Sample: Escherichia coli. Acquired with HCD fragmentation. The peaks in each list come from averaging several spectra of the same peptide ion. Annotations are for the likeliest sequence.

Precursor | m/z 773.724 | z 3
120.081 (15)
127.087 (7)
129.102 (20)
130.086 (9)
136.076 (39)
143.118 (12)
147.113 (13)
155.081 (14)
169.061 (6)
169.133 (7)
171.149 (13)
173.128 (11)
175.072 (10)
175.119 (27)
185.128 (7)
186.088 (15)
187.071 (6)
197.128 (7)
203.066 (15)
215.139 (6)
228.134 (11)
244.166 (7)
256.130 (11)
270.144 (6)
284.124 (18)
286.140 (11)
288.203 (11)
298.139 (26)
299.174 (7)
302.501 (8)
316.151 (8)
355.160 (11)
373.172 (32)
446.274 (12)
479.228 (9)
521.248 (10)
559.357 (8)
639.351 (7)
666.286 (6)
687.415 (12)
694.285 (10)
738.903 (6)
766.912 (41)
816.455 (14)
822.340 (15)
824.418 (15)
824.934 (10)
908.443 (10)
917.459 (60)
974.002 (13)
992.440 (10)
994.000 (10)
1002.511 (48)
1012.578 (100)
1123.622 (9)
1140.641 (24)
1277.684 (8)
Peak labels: 175.119 = y1 +R, 288.203 = y2 +L, 446.274 = y4 +AS, 559.357 = y5 +I, 687.415 = y6 +Q, 816.455 = y7 +E, 1012.578 = y9 +PV, 1140.641 = y10 +Q, 1277.684 = y11 +H, 639.351 = y11++, 766.912 = y14++ +GPT, 824.418 = y15++ +D, 917.459 = y17++ +GE, 974.002 = y18++ +L, 1002.511 = y19++ +G, 203.066 = b2 +DS, 316.151 = b3 +I, 373.172 = b4 +G, 994.000 = y19-NH3++, 298.139 = b3-H2O, 355.160 = b4-H2O, 175.072 = a2, 127.087 = int(GP-CO), 155.081 = int(GP), 169.061 = int(GE-H2O), 169.133 = int(PV-CO), 185.128 = int(IA), 187.071 = int(GE), 197.128 = int(PV), 228.134 = int(GLG), 256.130 = int(GPT), 824.934 = y15++ M+1
Match: DSIGLGEDGPTHQPVEQIASLR (confident, 99%)
PTMs: none | Molecular formula: C98H159N29O36 | Matched intensity: 67% | Bonds covered: 15 of 21